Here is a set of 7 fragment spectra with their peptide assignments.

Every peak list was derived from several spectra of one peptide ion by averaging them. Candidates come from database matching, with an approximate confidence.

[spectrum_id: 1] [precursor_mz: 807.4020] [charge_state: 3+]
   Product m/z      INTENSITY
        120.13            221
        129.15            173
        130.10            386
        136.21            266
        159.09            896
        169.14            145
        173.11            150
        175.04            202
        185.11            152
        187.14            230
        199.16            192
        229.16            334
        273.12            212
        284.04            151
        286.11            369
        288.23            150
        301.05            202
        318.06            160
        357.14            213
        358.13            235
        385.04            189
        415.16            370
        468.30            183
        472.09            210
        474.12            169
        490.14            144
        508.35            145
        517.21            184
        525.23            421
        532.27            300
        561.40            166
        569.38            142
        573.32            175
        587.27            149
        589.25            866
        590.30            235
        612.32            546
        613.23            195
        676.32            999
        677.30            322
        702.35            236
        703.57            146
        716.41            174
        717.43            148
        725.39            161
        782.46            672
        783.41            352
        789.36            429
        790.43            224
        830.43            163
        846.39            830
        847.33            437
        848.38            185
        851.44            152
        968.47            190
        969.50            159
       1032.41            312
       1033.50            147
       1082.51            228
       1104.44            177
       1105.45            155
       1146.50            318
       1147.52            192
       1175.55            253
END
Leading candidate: VEGVGFISGEEAVNWGLSGPM[Oxidation]LR, 99%
Calculated monoisotopic mass: 2419.1842 Da
Annotation:
y6	676.32
imm W	159.09
y5 or b6	589.25
y8 or b9	846.39
y7 or b8	789.36
b3	286.11
b2	229.16
y6 13C	677.30
y10	1146.50
y9	1032.41
y4	532.27
b12	1175.55
b7	702.35
imm F	120.13
a4	357.14
y1	175.04
y10 13C	1147.52
b4	385.04
b11	1104.44
b11 13C	1105.45
y2	288.23
y9 13C	1033.50

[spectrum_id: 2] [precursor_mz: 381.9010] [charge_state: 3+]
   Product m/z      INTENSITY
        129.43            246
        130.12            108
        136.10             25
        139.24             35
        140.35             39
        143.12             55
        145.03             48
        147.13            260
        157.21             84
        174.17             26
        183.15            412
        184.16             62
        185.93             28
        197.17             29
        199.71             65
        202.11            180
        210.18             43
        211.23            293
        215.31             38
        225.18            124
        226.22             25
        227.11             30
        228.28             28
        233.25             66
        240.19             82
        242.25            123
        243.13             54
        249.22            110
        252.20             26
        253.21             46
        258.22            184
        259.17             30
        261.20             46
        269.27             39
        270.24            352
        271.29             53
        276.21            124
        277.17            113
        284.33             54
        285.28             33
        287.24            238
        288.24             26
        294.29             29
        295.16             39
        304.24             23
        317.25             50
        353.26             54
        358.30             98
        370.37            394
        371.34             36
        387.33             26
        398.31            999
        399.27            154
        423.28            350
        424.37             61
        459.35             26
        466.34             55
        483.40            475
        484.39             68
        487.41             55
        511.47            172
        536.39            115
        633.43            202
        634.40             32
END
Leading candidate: RLQIPIFEK, 99%
Calculated monoisotopic mass: 1142.6812 Da
Annotation:
b3	398.31
a3	370.37
b2	270.24
y3	423.28
y1	147.13
y5	633.43
y2-H2O	258.22
b4	511.47
b3 13C	399.27
y2	276.21
a2	242.25
y4	536.39
y1-NH3	130.12
y3 13C	424.37
y5^2	317.25
b2-NH3	253.21
y5 13C	634.40
b2-H2O	252.20

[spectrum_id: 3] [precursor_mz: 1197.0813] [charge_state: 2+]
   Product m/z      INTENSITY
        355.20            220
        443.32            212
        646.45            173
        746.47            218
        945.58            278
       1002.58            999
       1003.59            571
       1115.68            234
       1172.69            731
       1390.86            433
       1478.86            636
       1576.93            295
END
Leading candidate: SSSLQGGEAVSSMGIGGGWQLAWK, 90%
Calculated monoisotopic mass: 2392.1481 Da
Annotation:
y9	1002.58
y11	1172.69
y13	1390.86
y15	1576.93
y8	945.58
y10	1115.68
b8	746.47

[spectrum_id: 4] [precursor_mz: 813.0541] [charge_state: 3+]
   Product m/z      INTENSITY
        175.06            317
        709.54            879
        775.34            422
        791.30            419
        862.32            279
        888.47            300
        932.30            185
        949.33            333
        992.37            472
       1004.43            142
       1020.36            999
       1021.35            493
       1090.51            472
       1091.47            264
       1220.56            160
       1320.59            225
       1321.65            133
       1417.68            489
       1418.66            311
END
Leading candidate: RGDFADEASAPTESDIEETLKR, 90%
Calculated monoisotopic mass: 2436.1405 Da
Annotation:
b10	1020.36
y12^2	709.54
b10 13C	1021.35
y12	1417.68
y9	1090.51
a10	992.37
y6	775.34
b7	791.30
b9	949.33
y1	175.06
y12 13C	1418.66
y7	888.47
b8	862.32
y9 13C	1091.47
y11	1320.59
b9-NH3	932.30
y11 13C	1321.65

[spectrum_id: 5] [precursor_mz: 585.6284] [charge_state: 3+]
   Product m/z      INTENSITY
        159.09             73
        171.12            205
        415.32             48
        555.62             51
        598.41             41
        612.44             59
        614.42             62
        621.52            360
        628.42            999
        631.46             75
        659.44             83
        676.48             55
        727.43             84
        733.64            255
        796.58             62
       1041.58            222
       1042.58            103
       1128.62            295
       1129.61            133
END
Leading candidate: SDPTLLSHFEPVQER, 90%
Calculated monoisotopic mass: 1753.8635 Da
Annotation:
y5	628.42
y10^2	621.52
y9	1128.62
y8	1041.58
y9 13C	1129.61
y8 13C	1042.58
y10-H2O^2	612.44
y3-NH3	415.32

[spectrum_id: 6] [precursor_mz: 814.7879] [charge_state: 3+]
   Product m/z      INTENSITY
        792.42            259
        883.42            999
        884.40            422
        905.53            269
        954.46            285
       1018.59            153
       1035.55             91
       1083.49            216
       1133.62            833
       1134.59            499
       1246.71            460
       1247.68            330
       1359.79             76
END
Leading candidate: VLDTLHLLLDLLEAPDPANLEK, 90%
Calculated monoisotopic mass: 2441.3417 Da
Annotation:
y8	883.42
b10	1133.62
b10 13C	1134.59
b11	1246.71
y8 13C	884.40
b11 13C	1247.68
y9	954.46
b8	905.53
b7	792.42
y10	1083.49
b9	1018.59
b12	1359.79

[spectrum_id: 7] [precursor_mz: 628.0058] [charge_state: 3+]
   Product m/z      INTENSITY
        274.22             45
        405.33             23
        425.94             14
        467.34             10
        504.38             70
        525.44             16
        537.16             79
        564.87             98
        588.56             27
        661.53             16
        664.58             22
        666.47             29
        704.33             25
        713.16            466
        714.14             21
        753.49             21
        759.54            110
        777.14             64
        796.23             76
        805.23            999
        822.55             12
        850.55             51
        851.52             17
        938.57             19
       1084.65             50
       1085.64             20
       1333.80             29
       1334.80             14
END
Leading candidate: TATPSPSRPLDVGVVETR, 90%
Calculated monoisotopic mass: 1880.9956 Da
Annotation:
y15^2	805.23
y13^2	713.16
y7	759.54
y16-H2O^3	564.87
y15-H2O^2	796.23
y4	504.38
y10	1084.65
b3	274.22
y3	405.33
y12^2	664.58
y10 13C	1085.64

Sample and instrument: Material from Zea mays was analysed. The experiment used HCD for fragmentation. Low-resolution MS/MS; allow 0.5 m/z on fragment masses.